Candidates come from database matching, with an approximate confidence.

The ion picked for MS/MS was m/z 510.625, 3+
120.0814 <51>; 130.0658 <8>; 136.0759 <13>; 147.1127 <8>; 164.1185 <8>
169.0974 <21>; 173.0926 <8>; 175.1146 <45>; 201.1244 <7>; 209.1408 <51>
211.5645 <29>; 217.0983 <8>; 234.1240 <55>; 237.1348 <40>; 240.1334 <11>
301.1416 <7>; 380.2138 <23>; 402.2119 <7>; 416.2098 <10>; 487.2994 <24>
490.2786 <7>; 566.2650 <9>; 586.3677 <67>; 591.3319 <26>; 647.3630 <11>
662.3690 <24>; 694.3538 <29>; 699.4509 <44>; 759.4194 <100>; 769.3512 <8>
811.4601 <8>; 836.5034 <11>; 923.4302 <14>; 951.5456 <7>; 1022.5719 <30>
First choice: HVTAVADHLVQALR
Confidence: 99%
Modified residues: none | Formula: C67H112N22O19 | Theoretical neutral mass: 1528.8474 Da | Explained intensity: 40% | Cleavages seen: 7 of 13 | Order not shown by the fragments: H1-V2, T3-V5, Q11-R14
What each peak is: y5 = 586.3677, a2 = 209.1408, y6 = 699.4509, b2 = 237.1348, y9 = 1022.5719, b7 = 694.3538, y4 = 487.2994, y7 = 836.5034, y12^2 = 647.3630, b8^2 = 416.2098, y8 = 951.5456, b5-H2O = 490.2786

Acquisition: Organism: Brucella abortus. Conditions of this sample: strain: 104-M; material: cells. Cleaved with trypsin. Instrument used: Q Exactive.